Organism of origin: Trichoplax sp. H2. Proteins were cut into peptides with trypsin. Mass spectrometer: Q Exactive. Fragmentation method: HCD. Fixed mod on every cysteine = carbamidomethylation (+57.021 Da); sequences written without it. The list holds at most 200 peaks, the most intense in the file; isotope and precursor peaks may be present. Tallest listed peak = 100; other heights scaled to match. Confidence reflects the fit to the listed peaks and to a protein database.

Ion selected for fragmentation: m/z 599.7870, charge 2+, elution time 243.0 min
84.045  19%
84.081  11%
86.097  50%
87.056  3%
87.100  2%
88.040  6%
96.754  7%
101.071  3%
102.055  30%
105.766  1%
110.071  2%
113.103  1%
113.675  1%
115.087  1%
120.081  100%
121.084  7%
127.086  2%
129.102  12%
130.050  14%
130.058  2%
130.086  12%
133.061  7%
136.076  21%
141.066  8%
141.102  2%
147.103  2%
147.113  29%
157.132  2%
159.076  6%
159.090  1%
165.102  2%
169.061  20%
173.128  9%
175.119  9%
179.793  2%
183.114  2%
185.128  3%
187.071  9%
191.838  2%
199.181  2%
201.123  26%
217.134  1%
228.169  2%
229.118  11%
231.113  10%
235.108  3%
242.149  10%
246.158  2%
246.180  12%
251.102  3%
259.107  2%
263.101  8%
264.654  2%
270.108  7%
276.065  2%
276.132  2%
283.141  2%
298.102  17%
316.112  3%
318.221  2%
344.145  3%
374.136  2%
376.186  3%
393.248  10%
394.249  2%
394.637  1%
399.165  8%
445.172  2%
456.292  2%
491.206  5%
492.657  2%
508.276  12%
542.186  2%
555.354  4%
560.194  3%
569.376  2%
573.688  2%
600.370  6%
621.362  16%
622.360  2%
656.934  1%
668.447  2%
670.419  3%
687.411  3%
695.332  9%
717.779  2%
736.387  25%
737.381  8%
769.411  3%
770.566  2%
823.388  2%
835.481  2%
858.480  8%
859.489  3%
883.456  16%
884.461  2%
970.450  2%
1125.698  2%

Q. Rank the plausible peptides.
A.
* EGEFDLDFVK, probability 99%

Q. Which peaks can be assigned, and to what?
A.
84.045 immonium E-H2O
84.081 immonium K-NH3
86.097 immonium L/I
87.100 immonium L/I+i
88.040 immonium D
102.055 a1
120.081 immonium F
121.084 immonium F+i
129.102 y1-H2O
130.086 y1-NH3
147.113 y1
159.076 a2
169.061 b2-H2O
187.071 b2
201.123 internal DL-CO
228.169 y2-H2O
229.118 internal DL
235.108 internal FD-CO
246.180 y2
263.101 internal FD
298.102 b3-H2O
316.112 b3
344.145 internal DLD
376.186 internal FDL
393.248 y3
394.249 y3+i
445.172 b4-H2O
508.276 y4
560.194 b5-H2O
621.362 y5
622.360 y5+i
736.387 y6
883.456 y7
884.461 y7+i

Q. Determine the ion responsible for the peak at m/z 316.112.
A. At m/z 316.112: b3, corresponding to the first 3 residues (EGE), charge 1+.

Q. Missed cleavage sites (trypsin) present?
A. Count: 0.

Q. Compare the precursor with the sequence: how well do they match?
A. theoretical_mz=599.7850; error=+3.4 ppm.